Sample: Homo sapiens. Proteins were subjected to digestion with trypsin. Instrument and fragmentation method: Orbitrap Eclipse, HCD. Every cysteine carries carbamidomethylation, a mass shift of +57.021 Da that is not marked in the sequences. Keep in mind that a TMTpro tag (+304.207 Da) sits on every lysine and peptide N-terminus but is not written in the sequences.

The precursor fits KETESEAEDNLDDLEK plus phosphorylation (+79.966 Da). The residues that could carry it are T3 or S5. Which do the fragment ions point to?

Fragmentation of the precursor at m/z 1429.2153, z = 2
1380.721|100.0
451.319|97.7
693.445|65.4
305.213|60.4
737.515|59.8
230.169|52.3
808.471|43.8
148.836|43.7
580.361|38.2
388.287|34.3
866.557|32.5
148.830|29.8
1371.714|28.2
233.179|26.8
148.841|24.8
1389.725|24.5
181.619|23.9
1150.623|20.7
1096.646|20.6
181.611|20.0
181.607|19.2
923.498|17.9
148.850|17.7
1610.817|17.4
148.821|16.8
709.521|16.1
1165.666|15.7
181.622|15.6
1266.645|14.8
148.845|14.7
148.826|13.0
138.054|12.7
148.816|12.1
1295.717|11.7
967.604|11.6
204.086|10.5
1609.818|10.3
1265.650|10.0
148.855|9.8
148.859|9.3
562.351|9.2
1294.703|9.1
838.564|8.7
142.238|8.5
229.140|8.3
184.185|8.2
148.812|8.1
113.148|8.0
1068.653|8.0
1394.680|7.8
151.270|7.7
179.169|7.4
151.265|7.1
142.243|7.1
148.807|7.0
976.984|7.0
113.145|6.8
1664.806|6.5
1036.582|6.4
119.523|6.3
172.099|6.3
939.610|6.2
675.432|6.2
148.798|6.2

KETES[Phospho]EAEDNLDDLEK, with S5 as the site. The modification must be on S5, not on T3, to fit b3 at 967.604 and b4 at 1096.646.

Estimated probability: 0.99
Assigned peaks:
451.319  y1
580.361  y2
693.445  y3
808.471  y4
923.498  y5
1036.582  y6
1150.623  y7
1265.650  y8
737.515  b1
866.557  b2
967.604  b3
1096.646  b4
562.351  y2-18
675.432  y3-18
1165.666  b5-98
1294.703  b6-98
1609.818  b9-98
709.521  a1
838.564  a2
939.610  a3
1068.653  a4
305.213  cleaved tag
1266.645  y8+i
1295.717  b6-98+i
1610.817  b9-98+i